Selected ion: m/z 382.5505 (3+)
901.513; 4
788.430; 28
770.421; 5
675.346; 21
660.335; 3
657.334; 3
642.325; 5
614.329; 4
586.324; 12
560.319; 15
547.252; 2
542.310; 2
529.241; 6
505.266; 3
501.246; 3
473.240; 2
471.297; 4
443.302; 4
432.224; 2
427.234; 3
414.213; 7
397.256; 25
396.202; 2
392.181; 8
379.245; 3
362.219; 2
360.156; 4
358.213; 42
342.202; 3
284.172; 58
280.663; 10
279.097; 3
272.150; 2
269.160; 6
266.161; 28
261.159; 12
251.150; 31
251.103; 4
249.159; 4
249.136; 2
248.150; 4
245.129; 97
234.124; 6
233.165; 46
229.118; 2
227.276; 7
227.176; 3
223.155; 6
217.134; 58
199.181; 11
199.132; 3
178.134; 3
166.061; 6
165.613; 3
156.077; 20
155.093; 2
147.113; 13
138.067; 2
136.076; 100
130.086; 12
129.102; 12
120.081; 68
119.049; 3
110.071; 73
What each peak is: 110.071 (imm H) | 120.081 (imm F) | 129.102 (y1-H2O+) | 130.086 (y1-NH3+) | 136.076 (imm Y) | 147.113 (y1+) | 199.132 (y3++) | 199.181 (int IL-CO) | 217.134 (a2+) | 223.155 (int LH-CO) | 227.176 (int IL) | 229.118 (int LD) | 233.165 (int FI-CO) | 245.129 (b2+) | 251.103 (int DY-CO) | 251.150 (int LH) | 261.159 (int FI) | 266.161 (y2-H2O+) | 272.150 (y4-NH3++) | 279.097 (int DY) | 280.663 (y4++) | 284.172 (y2+) | 342.202 (int ILD) | 358.213 (b3+) | 379.245 (y3-H2O+) | 392.181 (int LDY) | 397.256 (y3+) | 414.213 (int YLH) | 443.302 (a4+) | 471.297 (b4+) | 505.266 (int ILDY) | 529.241 (int DYLH) | 542.310 (y4-H2O+) | 560.319 (y4+) | 586.324 (b5+) | 657.334 (y5-H2O+) | 675.346 (y5+) | 770.421 (y6-H2O+) | 788.430 (y6+) | 901.513 (y7+)
Proposed peptide: PFILDYLHK - confident
Modified residues: none | Formula: C57H84N12O13 | Theoretical neutral mass: 1144.6281 Da | Measured neutral mass: 1144.630 Da | Order not shown by the fragments: P1-F2

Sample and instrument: Proteins were proteolysed with trypsin. Peptides were fragmented with HCD.